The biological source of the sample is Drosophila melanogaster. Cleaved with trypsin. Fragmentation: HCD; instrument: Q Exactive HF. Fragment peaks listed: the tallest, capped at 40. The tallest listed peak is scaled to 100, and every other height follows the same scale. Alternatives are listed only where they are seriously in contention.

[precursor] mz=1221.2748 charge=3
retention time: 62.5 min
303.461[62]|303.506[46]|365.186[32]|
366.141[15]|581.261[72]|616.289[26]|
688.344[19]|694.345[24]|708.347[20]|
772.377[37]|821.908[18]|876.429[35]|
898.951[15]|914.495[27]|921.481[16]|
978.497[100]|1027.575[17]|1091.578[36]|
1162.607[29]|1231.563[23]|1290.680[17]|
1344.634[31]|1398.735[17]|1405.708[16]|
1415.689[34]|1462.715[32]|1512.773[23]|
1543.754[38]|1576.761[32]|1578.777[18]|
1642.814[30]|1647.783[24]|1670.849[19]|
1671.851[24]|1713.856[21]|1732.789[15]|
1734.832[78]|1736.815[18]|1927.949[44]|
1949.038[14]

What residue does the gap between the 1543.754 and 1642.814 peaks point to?
The spacing comes out at 99.060. That corresponds to valine (V), residue mass 99.068.

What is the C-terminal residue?
The residue is lysine (K).

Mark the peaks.
978.497 y(9)+, 1734.832 y(17)+, 581.261 y(5)+, 1927.949 b(18)+, 1543.754 b(14)+, 772.377 b(14)++, 1091.578 y(10)+, 876.429 b(8)+, 1415.689 b(13)+, 365.186 y(3)+, 1576.761 y(15)+, 1462.715 y(14)+, 1344.634 b(12)+, 1642.814 b(15)+, 1162.607 y(11)+, 914.495 y(9)-CH4SO+, 616.289 b(11)++, 694.345 y(6)+, 1647.783 y(16)+, 1231.563 b(11)+, 1512.773 y(15)-CH4SO+, 1713.856 b(16)+, 708.347 b(13)++, 688.344 b(6)+, 821.908 b(15)++, 1290.680 y(12)+, 1027.575 y(10)-CH4SO+, 921.481 y(8)+, 1405.708 y(13)+, 898.951 b(17)-H2O++

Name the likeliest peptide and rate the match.
  TM[Oxidation]SRPVSTPEEIAQVATISANGDQAIGNLISEAM[Oxidation]K - 0.99